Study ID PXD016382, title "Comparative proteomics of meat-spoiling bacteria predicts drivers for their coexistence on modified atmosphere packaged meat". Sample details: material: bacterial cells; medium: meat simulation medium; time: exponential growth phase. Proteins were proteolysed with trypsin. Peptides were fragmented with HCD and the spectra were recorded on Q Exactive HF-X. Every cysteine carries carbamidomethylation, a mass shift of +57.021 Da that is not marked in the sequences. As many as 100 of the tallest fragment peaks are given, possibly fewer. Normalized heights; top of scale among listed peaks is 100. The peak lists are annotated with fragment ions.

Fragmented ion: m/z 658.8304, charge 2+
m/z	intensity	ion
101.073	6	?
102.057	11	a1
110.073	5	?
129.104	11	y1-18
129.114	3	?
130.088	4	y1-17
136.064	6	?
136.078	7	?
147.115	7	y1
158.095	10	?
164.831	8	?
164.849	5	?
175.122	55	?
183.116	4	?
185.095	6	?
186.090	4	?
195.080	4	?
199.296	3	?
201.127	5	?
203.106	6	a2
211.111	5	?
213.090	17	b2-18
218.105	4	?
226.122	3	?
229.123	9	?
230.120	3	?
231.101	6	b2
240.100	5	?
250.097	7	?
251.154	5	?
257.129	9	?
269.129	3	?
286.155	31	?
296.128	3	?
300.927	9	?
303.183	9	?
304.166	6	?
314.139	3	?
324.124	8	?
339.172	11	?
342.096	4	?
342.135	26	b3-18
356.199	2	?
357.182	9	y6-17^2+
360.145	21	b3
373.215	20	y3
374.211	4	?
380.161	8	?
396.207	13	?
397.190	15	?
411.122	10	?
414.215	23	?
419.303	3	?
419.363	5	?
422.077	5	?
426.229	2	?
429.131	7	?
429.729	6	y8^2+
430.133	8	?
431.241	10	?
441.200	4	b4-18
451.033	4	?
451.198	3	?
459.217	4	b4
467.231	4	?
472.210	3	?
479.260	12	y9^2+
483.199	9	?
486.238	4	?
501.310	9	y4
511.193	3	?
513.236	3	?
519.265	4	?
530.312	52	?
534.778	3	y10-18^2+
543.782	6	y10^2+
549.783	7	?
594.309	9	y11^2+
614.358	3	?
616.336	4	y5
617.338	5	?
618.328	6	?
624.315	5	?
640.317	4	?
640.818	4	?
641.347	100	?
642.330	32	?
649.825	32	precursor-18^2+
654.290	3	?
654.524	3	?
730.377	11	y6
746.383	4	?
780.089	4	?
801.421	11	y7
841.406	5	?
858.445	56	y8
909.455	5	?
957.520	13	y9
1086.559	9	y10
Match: ETEVGANDKPEK, probability 0.99
Mods: none; Monoisotopic mass: 1315.6256 Da; Backbone bonds with an ion: 10 of 11; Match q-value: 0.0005; Measured neutral mass: 1315.646 Da; Order not fixed by the main ion series: P10-E11